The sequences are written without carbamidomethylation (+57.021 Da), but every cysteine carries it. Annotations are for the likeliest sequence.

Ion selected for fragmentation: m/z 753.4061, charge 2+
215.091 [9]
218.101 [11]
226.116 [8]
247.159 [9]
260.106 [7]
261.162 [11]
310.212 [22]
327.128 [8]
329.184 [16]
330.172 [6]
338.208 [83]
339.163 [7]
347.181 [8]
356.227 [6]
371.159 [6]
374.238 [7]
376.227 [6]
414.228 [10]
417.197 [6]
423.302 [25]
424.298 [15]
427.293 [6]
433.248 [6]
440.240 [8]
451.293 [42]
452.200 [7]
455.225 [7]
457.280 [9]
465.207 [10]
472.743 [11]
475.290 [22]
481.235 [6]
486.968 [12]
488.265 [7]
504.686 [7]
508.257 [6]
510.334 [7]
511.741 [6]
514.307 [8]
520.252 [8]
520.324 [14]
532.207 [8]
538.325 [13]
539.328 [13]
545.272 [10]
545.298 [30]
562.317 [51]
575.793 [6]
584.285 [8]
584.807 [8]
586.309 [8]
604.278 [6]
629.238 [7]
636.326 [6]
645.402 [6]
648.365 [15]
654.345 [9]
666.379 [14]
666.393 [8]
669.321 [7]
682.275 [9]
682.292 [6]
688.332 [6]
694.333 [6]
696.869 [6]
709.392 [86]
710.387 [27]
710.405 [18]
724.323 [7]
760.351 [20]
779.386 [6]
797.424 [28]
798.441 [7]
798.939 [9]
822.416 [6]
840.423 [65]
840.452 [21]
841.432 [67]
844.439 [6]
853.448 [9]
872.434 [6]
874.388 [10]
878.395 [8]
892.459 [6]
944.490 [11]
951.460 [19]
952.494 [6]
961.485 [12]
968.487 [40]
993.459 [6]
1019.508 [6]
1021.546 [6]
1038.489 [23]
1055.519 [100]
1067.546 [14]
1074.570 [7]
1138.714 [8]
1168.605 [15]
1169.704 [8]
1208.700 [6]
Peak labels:
m/z 260.106: internal QM
m/z 310.212: a(3)
m/z 329.184: internal LSQ
m/z 338.208: b(3)
m/z 356.227: y(3)-H2O
m/z 374.238: y(3)
m/z 427.293: internal LILS
m/z 451.293: b(4)
m/z 457.280: y(4)-H2O
m/z 475.290: y(4)
m/z 538.325: b(5)
m/z 545.298: y(5)-NH3
m/z 562.317: y(5)
m/z 584.807: y(10) 2+
m/z 648.365: b(6)-H2O
m/z 666.379: b(6)
m/z 709.392: y(6)
m/z 797.424: b(7)
m/z 822.416: y(7)-H2O
m/z 840.423: y(7)
m/z 841.432: y(7) 13C
m/z 944.490: b(8)
m/z 951.460: y(8)-NH3
m/z 968.487: y(8)
m/z 1038.489: y(9)-NH3
m/z 1055.519: y(9)
m/z 1168.605: y(10)
Suggested sequence: [Gln->pyro-Glu]-QLILSQMFSTLNK
Confidence in the match: confident
Other candidates: n/a
Modified residues: cyclisation to pyroglutamate on the N-terminus
Formula: C68H112N16O20S
Calculated mass: 1504.7960 Da
Precursor mass error: +1.1 ppm
Backbone bonds with an ion: 8 of 12
Order taken from the database: Q1-I3, L11-K13

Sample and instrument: Material from Adineta vaga was analysed. Protein digestion was performed with trypsin. Mass spectrometer: timsTOF Pro.